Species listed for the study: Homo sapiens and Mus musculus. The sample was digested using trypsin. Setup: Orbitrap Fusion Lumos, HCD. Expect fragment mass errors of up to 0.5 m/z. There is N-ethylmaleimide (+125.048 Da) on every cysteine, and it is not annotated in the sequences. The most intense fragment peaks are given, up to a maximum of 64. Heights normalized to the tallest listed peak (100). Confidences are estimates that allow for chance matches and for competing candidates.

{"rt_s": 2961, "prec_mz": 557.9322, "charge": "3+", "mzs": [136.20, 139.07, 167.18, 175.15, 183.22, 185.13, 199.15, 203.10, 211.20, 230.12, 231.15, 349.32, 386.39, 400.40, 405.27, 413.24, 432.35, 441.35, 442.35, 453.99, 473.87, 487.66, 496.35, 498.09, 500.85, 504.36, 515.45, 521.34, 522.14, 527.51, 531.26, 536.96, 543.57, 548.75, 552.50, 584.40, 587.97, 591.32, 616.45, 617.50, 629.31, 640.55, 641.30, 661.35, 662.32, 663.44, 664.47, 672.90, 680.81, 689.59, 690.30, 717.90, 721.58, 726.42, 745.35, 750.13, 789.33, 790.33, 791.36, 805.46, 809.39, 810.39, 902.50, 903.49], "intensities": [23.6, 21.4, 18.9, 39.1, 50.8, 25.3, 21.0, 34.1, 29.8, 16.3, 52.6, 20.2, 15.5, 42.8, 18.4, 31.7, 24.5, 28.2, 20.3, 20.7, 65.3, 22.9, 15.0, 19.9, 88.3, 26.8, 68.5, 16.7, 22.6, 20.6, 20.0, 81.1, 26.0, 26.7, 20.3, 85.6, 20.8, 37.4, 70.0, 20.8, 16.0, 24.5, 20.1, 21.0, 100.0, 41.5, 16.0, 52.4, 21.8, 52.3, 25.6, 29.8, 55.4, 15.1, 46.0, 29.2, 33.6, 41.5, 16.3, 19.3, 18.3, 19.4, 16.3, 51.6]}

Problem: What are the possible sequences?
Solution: (ac)-MGPLGLDHM(ox)ASSIER
Confidence: 0.85

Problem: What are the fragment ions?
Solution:
ion	m/z
y1	175.15
a2	203.10
b2	231.15
y7++	405.27
b8++	432.35
b4	441.35
y8++	473.87
b5	498.09
y4	504.36
y9++	531.26
y10++	587.97
y5	591.32
y11++	616.45
y6	662.32
y6 isotope	663.44
y12++	672.90
y13++	721.58
b7	726.42
y14++	750.13
y7	809.39